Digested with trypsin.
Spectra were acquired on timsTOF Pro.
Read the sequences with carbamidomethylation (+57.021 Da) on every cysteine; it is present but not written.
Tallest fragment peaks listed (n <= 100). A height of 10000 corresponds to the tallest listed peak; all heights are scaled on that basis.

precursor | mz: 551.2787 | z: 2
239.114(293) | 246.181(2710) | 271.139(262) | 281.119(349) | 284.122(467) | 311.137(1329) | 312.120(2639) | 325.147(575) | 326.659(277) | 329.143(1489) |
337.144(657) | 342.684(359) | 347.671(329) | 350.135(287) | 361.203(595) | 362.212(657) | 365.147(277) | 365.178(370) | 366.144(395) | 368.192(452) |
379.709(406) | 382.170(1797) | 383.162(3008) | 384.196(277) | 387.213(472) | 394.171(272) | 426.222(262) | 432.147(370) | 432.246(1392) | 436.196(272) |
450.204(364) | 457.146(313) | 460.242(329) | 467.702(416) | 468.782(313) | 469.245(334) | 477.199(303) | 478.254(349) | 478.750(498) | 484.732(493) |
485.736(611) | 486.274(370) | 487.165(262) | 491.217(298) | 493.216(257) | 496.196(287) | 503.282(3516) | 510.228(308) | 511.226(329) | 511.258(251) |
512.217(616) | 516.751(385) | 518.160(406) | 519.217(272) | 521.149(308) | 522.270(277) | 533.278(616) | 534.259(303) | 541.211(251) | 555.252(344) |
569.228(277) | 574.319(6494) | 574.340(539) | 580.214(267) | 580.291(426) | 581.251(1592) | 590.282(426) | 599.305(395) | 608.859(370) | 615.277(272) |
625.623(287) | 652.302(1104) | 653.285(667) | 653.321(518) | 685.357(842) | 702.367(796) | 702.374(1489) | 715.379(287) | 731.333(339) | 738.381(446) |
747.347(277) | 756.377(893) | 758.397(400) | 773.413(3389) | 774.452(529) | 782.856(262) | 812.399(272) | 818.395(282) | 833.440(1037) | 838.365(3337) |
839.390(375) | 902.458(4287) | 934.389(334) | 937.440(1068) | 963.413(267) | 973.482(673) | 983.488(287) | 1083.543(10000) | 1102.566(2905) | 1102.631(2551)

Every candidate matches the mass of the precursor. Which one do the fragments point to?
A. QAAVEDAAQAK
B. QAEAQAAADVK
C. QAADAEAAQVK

(B)

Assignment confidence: 99%
Fragment matches:
- 246.181: y2
- 271.139: int. AQA
- 311.137: b3-H2O
- 312.120: b3-NH3
- 329.143: b3
- 342.684: y7-H2O^2
- 361.203: y3
- 382.170: b4-H2O
- 383.162: b4-NH3
- 387.213: y8^2
- 432.246: y4
- 503.282: y5
- 510.228: b5-H2O
- 574.319: y6
- 652.302: b7-H2O
- 653.285: b7-NH3
- 685.357: y7-NH3
- 702.374: y7
- 756.377: y8-NH3
- 773.413: y8
- 838.365: b9-H2O
- 902.458: y9
- 937.440: b10-H2O
- 973.482: y10